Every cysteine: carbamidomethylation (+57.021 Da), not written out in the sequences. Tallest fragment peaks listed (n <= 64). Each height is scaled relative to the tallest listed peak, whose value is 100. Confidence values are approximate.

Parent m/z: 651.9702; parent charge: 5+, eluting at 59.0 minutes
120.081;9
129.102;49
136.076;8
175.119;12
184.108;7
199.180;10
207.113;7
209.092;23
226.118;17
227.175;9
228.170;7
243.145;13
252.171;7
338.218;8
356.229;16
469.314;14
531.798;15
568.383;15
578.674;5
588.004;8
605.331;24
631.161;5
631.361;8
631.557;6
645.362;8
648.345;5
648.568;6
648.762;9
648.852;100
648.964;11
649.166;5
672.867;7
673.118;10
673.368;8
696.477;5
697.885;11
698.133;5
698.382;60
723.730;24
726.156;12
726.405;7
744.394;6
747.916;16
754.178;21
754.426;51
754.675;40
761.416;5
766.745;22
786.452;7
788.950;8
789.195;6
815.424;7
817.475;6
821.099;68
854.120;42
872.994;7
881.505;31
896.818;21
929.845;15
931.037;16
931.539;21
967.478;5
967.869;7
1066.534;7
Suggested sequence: NKLIVKVYEVRSFGQVVSFSTLIMWRR
Probability: 0.99
Competing matches: none close
Monoisotopic mass: 3254.8114 Da; Error: +1.0 ppm; Explained intensity: 67%; Bonds covered: 17 of 26; Protein: Testis-specific Y-encoded-like protein 6 (TSPYL6, Q8N831); Residues: 306-332; Protein's organism: Homo sapiens; Order not shown by the fragments: N1-K2, V10-G14, S20-L22, M24-R26
Fragment matches:
120.081;9 (imm. F)
129.102;49 (?)
136.076;8 (imm. Y)
175.119;12 (y1)
184.108;7 (?)
199.180;10 (int(LI-CO))
207.113;7 (?)
209.092;23 (?)
226.118;17 (b2-NH3)
227.175;9 (int(LI))
228.170;7 (int(VK))
243.145;13 (b2)
252.171;7 (?)
338.218;8 (b3-H2O)
356.229;16 (b3)
469.314;14 (b4)
531.798;15 (y8++)
568.383;15 (b5)
578.674;5 (?)
588.004;8 (b15+++)
605.331;24 (y9++)
631.161;5 (?)
631.361;8 (?)
631.557;6 (?)
645.362;8 (?)
648.345;5 (y4)
648.568;6 (precursor-NH3^5)
648.762;9 (precursor-NH3^5 13C)
648.852;100 (y10++)
648.964;11 (precursor-NH3^5 13C2)
649.166;5 (precursor-NH3^5 13C3)
672.867;7 (?)
673.118;10 (?)
673.368;8 (?)
696.477;5 (b6)
697.885;11 (?)
698.133;5 (?)
698.382;60 (y11++)
723.730;24 (y18+++)
726.156;12 (?)
726.405;7 (?)
744.394;6 (y5-NH3)
747.916;16 (y12++)
754.178;21 (?)
754.426;51 (?)
754.675;40 (?)
761.416;5 (y5)
766.745;22 (y19+++)
786.452;7 (?)
788.950;8 (?)
789.195;6 (?)
815.424;7 (?)
817.475;6 (b14++)
821.099;68 (y20+++)
854.120;42 (y21+++)
872.994;7 (b15-NH3++)
881.505;31 (b15++)
896.818;21 (y22+++)
929.845;15 (y23+++)
931.037;16 (b16++)
931.539;21 (b16++ 13C)
967.478;5 (?)
967.869;7 (?)
1066.534;7 (?)

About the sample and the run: Sample source (organism): Homo sapiens. The protease here was trypsin. Fragmentation was carried out by HCD.